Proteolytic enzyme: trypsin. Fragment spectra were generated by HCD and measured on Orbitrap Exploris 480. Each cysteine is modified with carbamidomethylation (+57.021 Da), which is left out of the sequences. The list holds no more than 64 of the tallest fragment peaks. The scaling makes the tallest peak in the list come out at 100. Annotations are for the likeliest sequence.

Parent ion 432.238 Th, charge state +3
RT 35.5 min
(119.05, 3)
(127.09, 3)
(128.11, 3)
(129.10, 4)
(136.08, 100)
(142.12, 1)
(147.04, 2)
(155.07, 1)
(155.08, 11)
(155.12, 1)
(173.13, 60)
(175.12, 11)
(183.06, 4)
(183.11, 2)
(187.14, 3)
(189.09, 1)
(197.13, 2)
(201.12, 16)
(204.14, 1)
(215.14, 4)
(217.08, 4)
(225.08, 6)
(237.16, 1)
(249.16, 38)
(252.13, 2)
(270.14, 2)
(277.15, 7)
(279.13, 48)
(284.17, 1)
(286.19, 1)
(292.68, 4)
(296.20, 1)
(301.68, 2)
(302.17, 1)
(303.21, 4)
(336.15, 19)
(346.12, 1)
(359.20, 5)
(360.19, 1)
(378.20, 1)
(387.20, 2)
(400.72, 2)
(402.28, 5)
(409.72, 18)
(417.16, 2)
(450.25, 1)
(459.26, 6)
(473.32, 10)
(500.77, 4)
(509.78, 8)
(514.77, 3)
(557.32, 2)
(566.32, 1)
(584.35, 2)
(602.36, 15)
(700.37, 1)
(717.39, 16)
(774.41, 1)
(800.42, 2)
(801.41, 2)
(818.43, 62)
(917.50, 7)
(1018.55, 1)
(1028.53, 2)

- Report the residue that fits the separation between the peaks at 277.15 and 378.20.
  Subtraction gives 101.05, which matches the residue mass of threonine (T) (101.05).

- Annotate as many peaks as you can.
  m/z 175.12: y1
m/z 303.21: y2
m/z 402.28: y3
m/z 473.32: y4
m/z 237.16: y4(2+)
m/z 602.36: y5
m/z 301.68: y5(2+)
m/z 717.39: y6
m/z 359.20: y6(2+)
m/z 818.43: y7
m/z 409.72: y7(2+)
m/z 917.50: y8
m/z 459.26: y8(2+)
m/z 1018.55: y9
m/z 509.78: y9(2+)
m/z 566.32: y10(2+)
m/z 277.15: b2
m/z 378.20: b3
m/z 286.19: y2-17
m/z 584.35: y5-18
m/z 292.68: y5-18(2+)
m/z 700.37: y6-17
m/z 800.42: y7-18
m/z 801.41: y7-17
m/z 400.72: y7-18(2+)
m/z 450.25: y8-18(2+)
m/z 500.77: y9-18(2+)
m/z 557.32: y10-18(2+)
m/z 360.19: b3-18
m/z 249.16: a2
m/z 173.13: internal TV-28
m/z 183.11: internal TV-18
m/z 187.14: internal LT-28
m/z 189.09: internal TD-28
m/z 197.13: internal LT-18
m/z 201.12: internal TV
m/z 215.14: internal LT
m/z 217.08: internal TD
m/z 302.17: internal TVT
m/z 346.12: internal TDE
m/z 417.16: internal TDEA
m/z 136.08: Imm-Y

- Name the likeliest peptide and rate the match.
  YLTVTDEAVKR 99%

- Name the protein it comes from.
  MATH domain-containing protein (HID58_031967, A0ABQ8BWT5, Brassica napus), residues 466 to 476 (shared; other genes: 3).

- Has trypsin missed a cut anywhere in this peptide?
  1, on the C-terminal side of K10.